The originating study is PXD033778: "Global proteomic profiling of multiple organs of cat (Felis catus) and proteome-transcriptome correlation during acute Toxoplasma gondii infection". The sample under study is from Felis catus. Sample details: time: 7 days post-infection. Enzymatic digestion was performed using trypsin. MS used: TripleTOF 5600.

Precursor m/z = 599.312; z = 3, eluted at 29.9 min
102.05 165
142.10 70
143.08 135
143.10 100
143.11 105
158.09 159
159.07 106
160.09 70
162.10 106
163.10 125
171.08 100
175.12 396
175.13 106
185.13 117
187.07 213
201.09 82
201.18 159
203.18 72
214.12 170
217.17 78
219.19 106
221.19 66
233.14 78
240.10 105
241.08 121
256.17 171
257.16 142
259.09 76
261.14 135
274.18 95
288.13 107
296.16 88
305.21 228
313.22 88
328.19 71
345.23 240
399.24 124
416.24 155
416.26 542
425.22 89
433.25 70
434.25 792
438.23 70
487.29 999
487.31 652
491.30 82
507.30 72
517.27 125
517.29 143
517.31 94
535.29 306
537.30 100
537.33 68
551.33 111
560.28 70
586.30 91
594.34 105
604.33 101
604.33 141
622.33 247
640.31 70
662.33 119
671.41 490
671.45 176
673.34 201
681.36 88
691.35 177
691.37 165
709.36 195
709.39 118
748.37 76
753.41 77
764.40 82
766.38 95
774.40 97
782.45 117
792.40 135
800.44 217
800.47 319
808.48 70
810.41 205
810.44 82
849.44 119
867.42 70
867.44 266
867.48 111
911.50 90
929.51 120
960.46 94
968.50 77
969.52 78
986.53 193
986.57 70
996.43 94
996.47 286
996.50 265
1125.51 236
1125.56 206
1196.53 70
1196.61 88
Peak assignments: y1 +R at 175.12; y2 +V at 274.18; y3 +A at 345.23; y4 +A at 416.26; y5 +A at 487.29; y7 +AL at 671.41; y8 +E at 800.47; y9 +E at 929.51; y10 +G at 986.53; b1 +(+304.21)-E at 434.25; b2 +T at 535.29; b3 +S at 622.33; b4 +S at 709.36; b5 +T at 810.41; b6 +G at 867.44; b7 +E at 996.47; b8 +E at 1125.51; b9 +A at 1196.53; y1-NH3 at 158.09; y2-NH3 at 257.16; y3-NH3 at 328.19; y4-NH3 at 399.24; y8-H2O at 782.45; y9-H2O at 911.50; y10-H2O at 968.50; y10-NH3 at 969.52; y14-NH3++ at 673.34; b2-H2O at 517.29; b3-H2O at 604.33; b4-H2O at 691.35; b5-H2O at 792.40; b6-H2O at 849.44; a2 at 507.30; a3 at 594.34; a4 at 681.36; int. AA at 143.08; int. TG at 159.07; int. AL at 185.13; int. EA at 201.09; int. AAA at 214.12; int. EE-H2O at 241.08; int. ALA at 256.17; int. EE at 259.09; imm. E at 102.05; intact tag at 305.21
First choice: (+304.21)-ETSSTGEEALAAAVR
P(correct): 99%
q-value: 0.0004
Source protein: Nucleolar protein 6 (NOL6, A0ABI7XC42)
Location: 631-645
Organism: Felis catus